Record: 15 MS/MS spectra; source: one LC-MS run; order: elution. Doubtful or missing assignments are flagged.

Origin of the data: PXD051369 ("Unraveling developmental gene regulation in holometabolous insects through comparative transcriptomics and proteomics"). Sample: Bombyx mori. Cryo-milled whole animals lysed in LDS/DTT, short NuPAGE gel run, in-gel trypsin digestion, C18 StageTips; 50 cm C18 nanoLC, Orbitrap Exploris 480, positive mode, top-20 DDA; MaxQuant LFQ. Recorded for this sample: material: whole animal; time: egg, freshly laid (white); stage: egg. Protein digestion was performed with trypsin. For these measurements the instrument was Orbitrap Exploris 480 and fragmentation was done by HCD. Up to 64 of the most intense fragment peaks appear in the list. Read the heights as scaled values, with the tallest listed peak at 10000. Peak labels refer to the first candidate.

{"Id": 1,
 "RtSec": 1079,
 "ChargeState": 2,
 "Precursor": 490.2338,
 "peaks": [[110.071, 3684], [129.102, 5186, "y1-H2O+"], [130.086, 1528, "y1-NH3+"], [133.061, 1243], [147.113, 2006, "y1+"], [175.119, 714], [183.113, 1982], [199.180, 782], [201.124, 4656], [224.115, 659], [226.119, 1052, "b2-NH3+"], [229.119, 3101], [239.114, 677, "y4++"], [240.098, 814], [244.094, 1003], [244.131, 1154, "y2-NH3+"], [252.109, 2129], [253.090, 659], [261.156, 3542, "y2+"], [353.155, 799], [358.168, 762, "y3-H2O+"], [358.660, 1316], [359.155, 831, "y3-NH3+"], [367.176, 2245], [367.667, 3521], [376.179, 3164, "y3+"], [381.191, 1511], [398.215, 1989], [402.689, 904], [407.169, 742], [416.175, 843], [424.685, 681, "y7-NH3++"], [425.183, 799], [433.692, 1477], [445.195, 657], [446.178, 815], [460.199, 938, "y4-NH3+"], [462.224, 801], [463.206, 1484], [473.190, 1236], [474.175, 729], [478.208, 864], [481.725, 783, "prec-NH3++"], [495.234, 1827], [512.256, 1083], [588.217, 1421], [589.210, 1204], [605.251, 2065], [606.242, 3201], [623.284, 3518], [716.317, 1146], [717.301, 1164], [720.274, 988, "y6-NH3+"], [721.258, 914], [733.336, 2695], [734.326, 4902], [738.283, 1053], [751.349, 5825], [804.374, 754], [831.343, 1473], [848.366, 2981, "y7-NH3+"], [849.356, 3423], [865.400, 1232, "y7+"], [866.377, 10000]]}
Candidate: NKMETDNK (confidence 70%) or anything else (confidence 30%)

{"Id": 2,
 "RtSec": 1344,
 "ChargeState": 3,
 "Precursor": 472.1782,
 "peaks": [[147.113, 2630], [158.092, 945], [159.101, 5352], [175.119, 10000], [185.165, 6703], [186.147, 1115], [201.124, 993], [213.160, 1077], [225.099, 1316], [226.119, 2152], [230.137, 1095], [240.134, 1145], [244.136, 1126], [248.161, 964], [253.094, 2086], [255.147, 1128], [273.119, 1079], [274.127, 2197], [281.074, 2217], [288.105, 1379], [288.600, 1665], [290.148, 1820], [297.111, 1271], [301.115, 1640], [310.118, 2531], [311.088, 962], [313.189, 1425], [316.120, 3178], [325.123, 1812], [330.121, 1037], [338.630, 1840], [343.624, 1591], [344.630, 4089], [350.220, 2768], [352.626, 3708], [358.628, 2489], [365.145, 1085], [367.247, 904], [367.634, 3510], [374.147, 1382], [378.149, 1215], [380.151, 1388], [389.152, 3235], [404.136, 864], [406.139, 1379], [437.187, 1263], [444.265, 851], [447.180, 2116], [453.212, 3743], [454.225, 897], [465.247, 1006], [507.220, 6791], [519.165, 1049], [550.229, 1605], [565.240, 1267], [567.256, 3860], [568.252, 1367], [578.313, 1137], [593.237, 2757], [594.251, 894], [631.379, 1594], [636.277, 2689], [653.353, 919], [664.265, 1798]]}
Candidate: no confident match

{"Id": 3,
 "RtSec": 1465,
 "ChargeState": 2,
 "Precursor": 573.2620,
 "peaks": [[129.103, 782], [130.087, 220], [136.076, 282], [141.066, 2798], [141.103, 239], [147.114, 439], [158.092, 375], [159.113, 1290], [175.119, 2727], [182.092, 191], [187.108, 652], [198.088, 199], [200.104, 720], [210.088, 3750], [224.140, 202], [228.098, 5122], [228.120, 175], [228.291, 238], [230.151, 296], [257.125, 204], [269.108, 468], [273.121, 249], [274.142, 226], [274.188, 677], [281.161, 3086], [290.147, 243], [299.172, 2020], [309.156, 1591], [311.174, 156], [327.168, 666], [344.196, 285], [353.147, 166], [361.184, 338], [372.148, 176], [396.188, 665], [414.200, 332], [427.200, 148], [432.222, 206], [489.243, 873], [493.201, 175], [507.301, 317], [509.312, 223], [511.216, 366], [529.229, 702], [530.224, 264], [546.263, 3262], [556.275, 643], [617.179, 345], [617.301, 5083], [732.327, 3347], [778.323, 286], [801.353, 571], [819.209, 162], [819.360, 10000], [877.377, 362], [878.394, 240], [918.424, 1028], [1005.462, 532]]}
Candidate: not identified

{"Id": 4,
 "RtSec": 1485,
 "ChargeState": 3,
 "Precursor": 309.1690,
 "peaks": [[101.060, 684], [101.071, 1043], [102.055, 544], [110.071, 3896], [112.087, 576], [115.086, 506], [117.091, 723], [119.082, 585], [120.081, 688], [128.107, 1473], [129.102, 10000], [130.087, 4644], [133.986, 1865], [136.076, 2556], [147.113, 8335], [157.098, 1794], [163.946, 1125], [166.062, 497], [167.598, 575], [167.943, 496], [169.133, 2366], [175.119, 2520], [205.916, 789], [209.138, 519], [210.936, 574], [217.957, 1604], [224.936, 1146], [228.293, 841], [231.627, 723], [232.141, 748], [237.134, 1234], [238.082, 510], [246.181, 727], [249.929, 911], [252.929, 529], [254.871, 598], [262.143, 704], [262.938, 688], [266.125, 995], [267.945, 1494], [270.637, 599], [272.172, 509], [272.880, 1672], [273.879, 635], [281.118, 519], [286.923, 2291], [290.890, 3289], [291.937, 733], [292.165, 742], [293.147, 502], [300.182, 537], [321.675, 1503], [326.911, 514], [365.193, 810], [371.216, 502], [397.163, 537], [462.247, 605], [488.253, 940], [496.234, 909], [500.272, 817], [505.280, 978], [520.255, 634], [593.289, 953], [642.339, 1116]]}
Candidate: none found

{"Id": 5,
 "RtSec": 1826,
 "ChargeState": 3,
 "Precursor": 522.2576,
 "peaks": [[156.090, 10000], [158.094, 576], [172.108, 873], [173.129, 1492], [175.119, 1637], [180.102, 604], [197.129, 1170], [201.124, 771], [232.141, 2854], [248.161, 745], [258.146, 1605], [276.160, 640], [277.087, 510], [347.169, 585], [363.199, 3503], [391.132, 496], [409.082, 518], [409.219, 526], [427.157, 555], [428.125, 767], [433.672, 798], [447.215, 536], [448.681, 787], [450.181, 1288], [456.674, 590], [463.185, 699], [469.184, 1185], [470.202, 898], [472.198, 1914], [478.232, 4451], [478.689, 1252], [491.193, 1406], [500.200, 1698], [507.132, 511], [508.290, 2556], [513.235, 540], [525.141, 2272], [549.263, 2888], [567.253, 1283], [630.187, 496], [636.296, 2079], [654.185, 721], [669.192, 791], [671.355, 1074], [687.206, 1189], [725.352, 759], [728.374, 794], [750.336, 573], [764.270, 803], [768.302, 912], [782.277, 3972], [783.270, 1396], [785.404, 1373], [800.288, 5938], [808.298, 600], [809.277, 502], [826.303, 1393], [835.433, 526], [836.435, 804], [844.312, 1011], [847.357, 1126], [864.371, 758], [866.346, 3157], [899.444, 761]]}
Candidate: none found

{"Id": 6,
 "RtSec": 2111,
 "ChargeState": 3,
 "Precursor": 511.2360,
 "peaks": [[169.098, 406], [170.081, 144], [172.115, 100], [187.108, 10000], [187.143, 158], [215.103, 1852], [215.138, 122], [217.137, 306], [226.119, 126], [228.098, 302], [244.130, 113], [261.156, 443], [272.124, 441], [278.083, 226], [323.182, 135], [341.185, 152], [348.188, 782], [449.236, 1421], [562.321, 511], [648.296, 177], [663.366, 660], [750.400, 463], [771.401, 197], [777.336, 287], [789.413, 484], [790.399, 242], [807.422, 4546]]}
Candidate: no peptide assigned
Several fragments fit a peptide of similar m/z: DVGSTITSNK, 2+, precursor 511.26. Ions: b2+ 215.103; y2+ 261.156; b3+ 272.124; y3+ 348.188; y4+ 449.236; y5+ 562.321; y6+ 663.366; y7+ 750.400; y8+ 807.422

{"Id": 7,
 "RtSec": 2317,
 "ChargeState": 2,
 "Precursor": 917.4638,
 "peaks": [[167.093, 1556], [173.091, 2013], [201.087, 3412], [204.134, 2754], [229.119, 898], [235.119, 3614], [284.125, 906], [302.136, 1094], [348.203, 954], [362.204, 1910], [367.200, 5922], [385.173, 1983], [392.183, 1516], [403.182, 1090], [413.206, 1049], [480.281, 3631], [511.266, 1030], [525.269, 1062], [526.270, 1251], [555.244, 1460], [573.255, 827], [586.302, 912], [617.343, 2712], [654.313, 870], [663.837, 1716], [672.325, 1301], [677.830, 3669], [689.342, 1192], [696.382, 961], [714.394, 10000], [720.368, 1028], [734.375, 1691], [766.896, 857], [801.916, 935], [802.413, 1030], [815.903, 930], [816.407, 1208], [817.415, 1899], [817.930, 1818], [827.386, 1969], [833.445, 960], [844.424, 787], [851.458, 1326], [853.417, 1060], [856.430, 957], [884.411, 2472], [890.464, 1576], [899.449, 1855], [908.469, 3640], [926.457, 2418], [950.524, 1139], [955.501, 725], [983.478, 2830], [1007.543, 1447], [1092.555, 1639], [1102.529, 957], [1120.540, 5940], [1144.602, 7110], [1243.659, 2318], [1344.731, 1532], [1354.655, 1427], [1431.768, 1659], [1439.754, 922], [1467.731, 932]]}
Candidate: not identified

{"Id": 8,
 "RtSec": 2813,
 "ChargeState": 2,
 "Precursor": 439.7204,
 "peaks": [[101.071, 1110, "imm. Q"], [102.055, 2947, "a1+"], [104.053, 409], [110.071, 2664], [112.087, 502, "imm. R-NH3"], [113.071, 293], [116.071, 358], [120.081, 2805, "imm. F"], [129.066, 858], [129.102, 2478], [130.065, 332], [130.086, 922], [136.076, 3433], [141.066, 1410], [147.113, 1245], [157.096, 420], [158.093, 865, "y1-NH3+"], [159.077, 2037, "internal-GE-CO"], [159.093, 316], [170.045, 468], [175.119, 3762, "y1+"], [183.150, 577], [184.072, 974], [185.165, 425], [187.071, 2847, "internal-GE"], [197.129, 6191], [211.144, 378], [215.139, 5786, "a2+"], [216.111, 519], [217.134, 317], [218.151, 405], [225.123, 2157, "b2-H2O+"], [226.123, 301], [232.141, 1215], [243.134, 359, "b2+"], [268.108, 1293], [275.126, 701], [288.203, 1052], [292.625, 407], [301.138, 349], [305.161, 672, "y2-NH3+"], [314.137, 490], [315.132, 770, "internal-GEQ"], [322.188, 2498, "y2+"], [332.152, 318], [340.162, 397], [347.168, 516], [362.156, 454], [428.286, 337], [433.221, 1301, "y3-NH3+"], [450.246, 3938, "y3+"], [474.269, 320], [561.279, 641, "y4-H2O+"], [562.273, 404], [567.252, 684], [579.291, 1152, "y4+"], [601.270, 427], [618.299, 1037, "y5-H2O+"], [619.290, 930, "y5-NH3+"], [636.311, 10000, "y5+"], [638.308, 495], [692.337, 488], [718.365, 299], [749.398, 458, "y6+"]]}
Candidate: ELGEQFR (confidence 98%)

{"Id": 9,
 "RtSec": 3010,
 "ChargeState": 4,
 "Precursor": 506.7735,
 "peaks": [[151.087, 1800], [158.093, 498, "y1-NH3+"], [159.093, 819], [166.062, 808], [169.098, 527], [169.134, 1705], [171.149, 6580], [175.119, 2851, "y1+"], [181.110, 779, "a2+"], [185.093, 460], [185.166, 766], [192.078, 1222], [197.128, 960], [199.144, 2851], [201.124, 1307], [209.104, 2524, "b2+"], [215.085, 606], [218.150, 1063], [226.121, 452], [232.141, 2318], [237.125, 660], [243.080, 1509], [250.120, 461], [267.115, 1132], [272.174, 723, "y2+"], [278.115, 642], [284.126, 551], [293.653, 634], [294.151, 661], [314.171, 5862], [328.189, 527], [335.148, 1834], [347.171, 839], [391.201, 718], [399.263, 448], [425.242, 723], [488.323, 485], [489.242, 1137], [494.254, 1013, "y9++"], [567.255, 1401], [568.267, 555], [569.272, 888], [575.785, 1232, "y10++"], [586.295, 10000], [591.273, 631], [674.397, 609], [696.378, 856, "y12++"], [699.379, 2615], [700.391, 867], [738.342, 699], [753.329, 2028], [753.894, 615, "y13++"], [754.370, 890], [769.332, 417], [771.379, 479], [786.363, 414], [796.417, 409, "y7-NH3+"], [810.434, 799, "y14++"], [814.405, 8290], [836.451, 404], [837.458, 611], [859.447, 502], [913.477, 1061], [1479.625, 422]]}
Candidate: AHPVLDLKYSSPSSNRPR (confidence 90%)

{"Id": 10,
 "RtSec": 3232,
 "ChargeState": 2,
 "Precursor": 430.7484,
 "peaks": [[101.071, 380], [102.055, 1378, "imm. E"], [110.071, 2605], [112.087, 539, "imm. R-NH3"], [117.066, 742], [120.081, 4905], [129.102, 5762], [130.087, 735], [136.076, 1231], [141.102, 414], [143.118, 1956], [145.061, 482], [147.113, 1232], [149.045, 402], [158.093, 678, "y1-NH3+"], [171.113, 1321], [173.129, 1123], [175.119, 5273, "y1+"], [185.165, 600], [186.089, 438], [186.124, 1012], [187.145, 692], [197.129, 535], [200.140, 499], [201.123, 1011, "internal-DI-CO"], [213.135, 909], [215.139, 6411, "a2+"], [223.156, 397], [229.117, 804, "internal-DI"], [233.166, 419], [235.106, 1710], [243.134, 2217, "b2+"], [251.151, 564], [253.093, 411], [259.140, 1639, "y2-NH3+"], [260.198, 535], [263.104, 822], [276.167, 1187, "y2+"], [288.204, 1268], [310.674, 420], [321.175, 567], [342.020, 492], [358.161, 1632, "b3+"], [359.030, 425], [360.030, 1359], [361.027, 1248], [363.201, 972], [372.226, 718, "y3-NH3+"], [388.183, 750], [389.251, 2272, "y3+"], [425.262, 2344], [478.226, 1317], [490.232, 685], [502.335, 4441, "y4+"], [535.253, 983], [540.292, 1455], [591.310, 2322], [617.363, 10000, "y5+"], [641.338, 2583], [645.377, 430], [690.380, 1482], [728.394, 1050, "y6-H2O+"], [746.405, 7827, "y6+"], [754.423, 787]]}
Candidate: IEDIITR at M+1 (confidence 90%)
Likely interfering peptide: SGKDFLTDHLR, 3+, precursor 430.23. Ions: b2+ 145.061; y2+ 288.204; b4+ 388.183; y3+ 425.262; b5+ 535.253; y4+ 540.292; y5+ 641.338; y6+ 754.423

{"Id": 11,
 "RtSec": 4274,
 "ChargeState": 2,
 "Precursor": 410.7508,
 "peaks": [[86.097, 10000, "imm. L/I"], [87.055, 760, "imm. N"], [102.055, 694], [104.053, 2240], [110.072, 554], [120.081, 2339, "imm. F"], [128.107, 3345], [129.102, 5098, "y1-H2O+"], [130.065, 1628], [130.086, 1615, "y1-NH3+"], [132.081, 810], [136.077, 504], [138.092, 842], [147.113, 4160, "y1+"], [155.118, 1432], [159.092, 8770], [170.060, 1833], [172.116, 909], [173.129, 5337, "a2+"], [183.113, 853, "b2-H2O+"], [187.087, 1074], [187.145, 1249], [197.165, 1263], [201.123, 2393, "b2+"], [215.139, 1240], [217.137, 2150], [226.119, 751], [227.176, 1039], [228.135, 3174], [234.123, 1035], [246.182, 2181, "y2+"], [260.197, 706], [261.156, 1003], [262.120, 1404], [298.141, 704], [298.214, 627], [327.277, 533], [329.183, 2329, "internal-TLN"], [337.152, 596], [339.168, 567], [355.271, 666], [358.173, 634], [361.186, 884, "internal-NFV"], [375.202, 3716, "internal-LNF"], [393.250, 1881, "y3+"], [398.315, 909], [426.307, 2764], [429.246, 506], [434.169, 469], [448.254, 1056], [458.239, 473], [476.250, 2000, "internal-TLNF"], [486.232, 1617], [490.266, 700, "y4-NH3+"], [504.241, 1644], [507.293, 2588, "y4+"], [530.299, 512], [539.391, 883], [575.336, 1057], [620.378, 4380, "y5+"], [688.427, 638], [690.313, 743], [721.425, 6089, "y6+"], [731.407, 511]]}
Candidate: VTLNFVK (confidence 95%)

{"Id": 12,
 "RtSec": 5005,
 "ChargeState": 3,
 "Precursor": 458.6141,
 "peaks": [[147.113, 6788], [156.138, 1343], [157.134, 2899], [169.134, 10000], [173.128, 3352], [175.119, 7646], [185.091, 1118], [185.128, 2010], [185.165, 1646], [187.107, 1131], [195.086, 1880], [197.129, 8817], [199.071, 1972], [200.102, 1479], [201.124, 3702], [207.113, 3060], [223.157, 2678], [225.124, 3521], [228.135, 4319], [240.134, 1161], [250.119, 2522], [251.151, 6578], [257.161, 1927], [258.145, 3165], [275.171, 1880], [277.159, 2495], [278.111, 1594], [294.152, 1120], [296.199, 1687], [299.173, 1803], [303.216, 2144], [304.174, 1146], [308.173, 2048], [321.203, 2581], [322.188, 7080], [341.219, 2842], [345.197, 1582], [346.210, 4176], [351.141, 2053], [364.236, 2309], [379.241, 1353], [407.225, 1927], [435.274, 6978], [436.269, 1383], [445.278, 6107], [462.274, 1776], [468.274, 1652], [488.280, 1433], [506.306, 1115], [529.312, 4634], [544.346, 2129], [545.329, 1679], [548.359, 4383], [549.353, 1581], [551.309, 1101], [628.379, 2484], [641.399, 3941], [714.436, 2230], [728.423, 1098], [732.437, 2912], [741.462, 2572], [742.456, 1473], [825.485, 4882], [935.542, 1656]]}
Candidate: not identified

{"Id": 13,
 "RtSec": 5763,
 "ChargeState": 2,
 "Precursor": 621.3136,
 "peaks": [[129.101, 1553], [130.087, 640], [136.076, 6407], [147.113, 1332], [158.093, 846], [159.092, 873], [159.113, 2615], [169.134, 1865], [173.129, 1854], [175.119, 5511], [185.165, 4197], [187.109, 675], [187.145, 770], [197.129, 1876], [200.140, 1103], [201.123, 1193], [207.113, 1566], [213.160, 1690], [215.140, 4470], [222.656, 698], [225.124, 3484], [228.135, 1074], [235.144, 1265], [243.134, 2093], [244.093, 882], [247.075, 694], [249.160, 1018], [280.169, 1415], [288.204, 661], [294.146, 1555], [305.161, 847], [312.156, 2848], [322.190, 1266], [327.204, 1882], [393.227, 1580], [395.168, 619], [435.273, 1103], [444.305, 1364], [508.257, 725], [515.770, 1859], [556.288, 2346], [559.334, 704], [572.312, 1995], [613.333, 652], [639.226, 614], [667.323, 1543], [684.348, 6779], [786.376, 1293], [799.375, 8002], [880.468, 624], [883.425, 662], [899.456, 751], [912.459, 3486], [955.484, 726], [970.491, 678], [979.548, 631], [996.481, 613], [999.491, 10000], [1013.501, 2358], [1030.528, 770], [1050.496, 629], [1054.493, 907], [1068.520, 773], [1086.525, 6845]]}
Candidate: no reliable match

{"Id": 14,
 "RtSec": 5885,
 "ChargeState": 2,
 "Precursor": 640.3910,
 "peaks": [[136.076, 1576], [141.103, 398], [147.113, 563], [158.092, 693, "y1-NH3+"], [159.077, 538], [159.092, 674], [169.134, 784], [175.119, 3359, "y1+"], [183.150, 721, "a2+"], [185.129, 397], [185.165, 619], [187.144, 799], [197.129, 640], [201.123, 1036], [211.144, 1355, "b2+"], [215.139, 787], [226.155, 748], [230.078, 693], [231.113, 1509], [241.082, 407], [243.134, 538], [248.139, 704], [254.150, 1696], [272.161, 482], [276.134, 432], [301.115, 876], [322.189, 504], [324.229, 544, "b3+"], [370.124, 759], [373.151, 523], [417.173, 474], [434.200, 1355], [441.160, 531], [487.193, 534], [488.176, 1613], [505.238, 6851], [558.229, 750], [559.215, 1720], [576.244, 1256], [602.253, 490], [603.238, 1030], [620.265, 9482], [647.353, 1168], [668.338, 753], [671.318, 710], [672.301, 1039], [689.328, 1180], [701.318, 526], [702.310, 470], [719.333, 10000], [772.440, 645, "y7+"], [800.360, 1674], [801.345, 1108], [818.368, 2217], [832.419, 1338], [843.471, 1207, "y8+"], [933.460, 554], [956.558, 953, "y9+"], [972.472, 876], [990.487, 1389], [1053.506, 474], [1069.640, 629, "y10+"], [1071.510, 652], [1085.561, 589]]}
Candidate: LPLLAQDALVAR (confidence 90%)

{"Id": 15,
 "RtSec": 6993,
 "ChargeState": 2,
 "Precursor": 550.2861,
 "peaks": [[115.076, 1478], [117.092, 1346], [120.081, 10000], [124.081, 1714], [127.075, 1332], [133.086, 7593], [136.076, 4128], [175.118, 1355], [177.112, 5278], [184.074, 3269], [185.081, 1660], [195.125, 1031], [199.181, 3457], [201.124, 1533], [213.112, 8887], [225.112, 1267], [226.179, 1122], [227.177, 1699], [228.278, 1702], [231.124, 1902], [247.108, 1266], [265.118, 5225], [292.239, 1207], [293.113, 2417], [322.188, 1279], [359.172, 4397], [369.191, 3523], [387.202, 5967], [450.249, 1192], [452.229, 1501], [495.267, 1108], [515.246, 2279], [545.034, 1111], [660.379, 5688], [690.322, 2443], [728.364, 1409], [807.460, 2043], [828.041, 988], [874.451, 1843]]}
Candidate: no peptide assigned